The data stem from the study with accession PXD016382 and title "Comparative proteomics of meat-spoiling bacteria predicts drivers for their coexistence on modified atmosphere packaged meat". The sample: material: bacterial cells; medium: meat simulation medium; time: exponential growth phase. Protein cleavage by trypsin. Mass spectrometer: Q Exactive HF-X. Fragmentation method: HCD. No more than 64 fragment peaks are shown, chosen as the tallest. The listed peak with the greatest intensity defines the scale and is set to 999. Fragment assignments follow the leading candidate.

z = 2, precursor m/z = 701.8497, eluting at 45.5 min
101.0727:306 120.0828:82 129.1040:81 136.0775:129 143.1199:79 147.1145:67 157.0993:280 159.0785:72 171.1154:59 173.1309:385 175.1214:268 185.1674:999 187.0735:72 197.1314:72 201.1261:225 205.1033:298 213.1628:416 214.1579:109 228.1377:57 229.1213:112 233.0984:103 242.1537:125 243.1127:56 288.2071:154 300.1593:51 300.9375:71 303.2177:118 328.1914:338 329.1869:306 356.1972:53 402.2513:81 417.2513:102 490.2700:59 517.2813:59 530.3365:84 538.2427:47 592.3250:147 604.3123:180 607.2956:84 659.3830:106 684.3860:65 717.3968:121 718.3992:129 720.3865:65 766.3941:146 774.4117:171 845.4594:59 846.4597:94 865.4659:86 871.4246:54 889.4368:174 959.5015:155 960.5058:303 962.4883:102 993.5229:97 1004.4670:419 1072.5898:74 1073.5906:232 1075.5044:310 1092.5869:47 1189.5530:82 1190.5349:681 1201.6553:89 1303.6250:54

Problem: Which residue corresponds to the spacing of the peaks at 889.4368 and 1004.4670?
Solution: A difference of 115.0302 is observed; it matches asparagine (N) with deamidation, residue mass 115.0269.

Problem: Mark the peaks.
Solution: 175.1214 is y1 | 288.2071 is y2 | 417.2513 is y3 | 530.3365 is y4 | 659.3830 is y5 | 774.4117 is y6 | 889.4368 is y7 | 1004.4670 is y8 | 1075.5044 is y9 | 1190.5349 is y10 | 1303.6250 is y11 | 213.1628 is b2 | 328.1914 is b3 | 871.4246 is y7-H2O | 185.1674 is a2 | 159.0785 is internal DA-CO | 187.0735 is internal DA | 201.1261 is internal LD-CO | 229.1213 is internal LD | 300.1593 is internal LDA

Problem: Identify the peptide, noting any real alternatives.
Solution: VLDAN[Deamidated]DDEIELR (high)